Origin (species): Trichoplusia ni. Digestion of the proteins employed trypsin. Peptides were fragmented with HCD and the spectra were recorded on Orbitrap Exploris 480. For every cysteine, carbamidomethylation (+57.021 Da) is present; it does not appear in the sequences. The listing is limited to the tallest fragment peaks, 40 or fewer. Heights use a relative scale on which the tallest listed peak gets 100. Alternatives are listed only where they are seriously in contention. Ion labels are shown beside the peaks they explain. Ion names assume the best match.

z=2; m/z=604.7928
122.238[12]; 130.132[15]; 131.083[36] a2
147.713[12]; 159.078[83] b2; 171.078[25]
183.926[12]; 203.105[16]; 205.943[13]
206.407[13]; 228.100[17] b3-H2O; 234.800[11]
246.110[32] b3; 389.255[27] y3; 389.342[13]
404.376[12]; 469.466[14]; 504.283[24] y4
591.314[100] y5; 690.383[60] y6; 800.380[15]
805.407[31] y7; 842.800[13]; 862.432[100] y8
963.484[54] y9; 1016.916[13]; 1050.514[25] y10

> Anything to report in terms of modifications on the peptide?
None.

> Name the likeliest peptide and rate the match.
TGSTGDVSDLTR
Assignment confidence: 0.99

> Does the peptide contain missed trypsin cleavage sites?
It has none.

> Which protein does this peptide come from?
Oxidation resistance protein 1 (LOC113507684, A0A7E5X1X4), residues 972 to 983.

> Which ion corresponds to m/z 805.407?
It is y7 at m/z 805.407: the last 7 residues (DVSDLTR), charge 1+.